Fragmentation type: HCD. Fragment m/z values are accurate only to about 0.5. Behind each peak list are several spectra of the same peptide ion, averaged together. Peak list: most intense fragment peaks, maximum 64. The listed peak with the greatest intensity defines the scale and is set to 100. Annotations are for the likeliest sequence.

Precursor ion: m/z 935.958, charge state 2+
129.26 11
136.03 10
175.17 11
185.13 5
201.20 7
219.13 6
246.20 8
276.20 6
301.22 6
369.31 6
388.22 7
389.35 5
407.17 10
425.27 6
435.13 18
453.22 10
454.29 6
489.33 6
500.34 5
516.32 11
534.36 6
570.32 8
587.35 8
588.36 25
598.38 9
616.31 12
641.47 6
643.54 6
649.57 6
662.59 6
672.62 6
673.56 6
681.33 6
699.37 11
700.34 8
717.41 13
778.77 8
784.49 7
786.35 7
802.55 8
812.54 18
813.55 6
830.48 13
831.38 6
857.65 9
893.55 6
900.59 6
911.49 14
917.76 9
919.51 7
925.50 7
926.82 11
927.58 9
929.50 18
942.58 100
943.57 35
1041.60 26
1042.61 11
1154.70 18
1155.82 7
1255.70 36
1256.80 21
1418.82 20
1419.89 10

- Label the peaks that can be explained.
  175.17 is y1+ +R | 489.33 is y3+ +WQ | 588.36 is y4+ +V | 942.58 is y7+ +PQE | 1041.60 is y8+ +V | 1154.70 is y9+ +L | 1255.70 is y10+ +T | 1418.82 is y11+ +Y | 453.22 is b4+ | 616.31 is b5+ +Y | 830.48 is b7+ +TL | 929.50 is b8+ +V | 570.32 is y4-H2O+ | 925.50 is y7-NH3+ | 435.13 is b4-H2O+ | 598.38 is b5-H2O+ | 812.54 is b7-H2O+ | 911.49 is b8-H2O+ | 425.27 is a4+ | 699.37 is b6-H2O+ or y5-H2O+ | 717.41 is y5+ or b6+ | 926.82 is prec-H2O++ | 136.03 is imm(Y) | 813.55 is b7-H2O+ M+1 | 831.38 is b7+ M+1 | 943.57 is y7+ M+1 | 1042.61 is y8+ M+1 | 1155.82 is y9+ M+1 | 1256.80 is y10+ M+1 | 1419.89 is y11+ M+1

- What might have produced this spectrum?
  EGEHYTLVPQEVWQR, 99%

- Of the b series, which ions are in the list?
  b4, b5, b7 and b8.

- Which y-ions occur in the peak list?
  y1, y3, y4, y7, y8, y9, y10 and y11.